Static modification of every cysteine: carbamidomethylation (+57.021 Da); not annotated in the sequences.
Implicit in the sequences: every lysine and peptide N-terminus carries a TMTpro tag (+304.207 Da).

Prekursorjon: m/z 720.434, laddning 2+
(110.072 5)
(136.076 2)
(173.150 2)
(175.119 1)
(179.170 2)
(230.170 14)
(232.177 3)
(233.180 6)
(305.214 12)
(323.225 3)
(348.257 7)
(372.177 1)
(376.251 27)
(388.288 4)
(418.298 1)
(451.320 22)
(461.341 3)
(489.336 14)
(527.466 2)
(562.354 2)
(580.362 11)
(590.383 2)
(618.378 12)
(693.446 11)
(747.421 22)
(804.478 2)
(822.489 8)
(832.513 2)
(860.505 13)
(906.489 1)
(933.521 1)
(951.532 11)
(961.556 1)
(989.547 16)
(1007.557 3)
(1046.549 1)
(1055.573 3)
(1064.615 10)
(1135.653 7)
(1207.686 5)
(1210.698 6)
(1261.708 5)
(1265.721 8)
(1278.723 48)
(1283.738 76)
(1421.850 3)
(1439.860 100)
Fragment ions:
y1+ +K 451.320
y2+ +E 580.362
y3+ +L 693.446
y4+ +E 822.489
y5+ +E 951.532
y6+ +I 1064.615
b1+ +A 376.251
b2+ +I 489.336
b3+ +E 618.378
b4+ +E 747.421
b5+ +L 860.505
b6+ +E 989.547
y2-H2O+ 562.354
y4-H2O+ 804.478
y5-H2O+ 933.521
a1+ 348.257
a2+ 461.341
a3+ 590.383
a5+ 832.513
a6+ 961.556
parent+ 1439.860
internal IEE 372.177
tag ion 305.214
Peptide call: AIEELEK (confidence 80%) or ALEELEK (confidence 15%)
The sequence fits with Ile and with Leu.

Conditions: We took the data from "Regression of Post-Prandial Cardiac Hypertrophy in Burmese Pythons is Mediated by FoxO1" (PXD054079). Species sampled: Python bivittatus. Recorded for this sample: material: heart ventricle tissue; mixed: pooled feeding timepoints (TMT multiplex). Digestion of the proteins employed trypsin. Instrument | Q Exactive HF-X. Fragment peaks have been charge-reduced to 1+ wherever their charge could be determined.